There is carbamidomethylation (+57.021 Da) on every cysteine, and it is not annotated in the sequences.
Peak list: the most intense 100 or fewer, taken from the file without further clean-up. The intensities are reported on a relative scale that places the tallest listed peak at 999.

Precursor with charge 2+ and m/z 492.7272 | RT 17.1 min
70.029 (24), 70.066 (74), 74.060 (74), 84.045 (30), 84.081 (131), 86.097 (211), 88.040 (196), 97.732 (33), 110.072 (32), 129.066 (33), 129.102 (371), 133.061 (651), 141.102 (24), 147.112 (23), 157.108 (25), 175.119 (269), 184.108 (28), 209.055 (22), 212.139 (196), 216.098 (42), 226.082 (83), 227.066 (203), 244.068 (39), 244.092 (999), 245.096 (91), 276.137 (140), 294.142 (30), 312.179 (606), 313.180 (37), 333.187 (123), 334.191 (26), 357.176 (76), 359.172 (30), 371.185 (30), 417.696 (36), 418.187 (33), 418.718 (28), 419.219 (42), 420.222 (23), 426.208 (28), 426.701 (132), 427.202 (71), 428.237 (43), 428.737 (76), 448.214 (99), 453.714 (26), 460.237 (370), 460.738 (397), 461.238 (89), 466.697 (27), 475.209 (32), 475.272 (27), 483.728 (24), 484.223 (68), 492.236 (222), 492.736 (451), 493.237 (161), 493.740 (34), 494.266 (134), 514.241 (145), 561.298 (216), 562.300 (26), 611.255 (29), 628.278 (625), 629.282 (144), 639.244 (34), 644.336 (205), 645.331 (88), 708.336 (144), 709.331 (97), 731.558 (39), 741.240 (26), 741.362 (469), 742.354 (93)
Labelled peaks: imm. Q-NH3 at 84.05, imm. L/I at 86.10, a(1) at 88.04, imm. H at 110.07, y(1)-H2O at 157.11, y(1) at 175.12, a(2) at 216.10, b(2)-H2O at 226.08, b(2)-NH3 at 227.07, b(2) at 244.09, b(2) M+1 at 245.10, y(2) at 312.18, y(2) M+1 at 313.18, b(3) at 357.18, y(6)++ at 371.19, y(7)-H2O++ at 426.21, y(7)-NH3++ at 426.70, y(7)-NH3++ M+1 at 427.20, y(4) at 514.24, y(5)-NH3 at 611.26, y(5) at 628.28, y(5) M+1 at 629.28, y(6) at 741.36
Best match: DQINSDHR
Estimated confidence: almost certain, 99%
Chemical formula: C38H61N15O16
Theoretical neutral mass: 983.4421 Da
Mass error: -2.3 ppm
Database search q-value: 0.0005
Organism: Homo sapiens
Observed mass: 983.440 Da
Order not fixed by the main ion series: D1-Q2, S5-D6

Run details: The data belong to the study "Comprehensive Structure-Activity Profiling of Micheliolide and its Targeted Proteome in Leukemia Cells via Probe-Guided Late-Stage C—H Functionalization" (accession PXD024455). The origin of the sample is Homo sapiens. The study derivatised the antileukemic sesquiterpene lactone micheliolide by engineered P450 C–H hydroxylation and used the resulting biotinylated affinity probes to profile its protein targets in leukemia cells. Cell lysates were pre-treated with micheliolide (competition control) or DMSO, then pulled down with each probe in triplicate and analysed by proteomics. Experimental condition: strain: M9-ENL1; material: cell lysate; extract: neutravidin pull-down with biotinylated micheliolide probe. Proteolysis: trypsin. Data were collected with HCD fragmentation on Q Exactive Plus.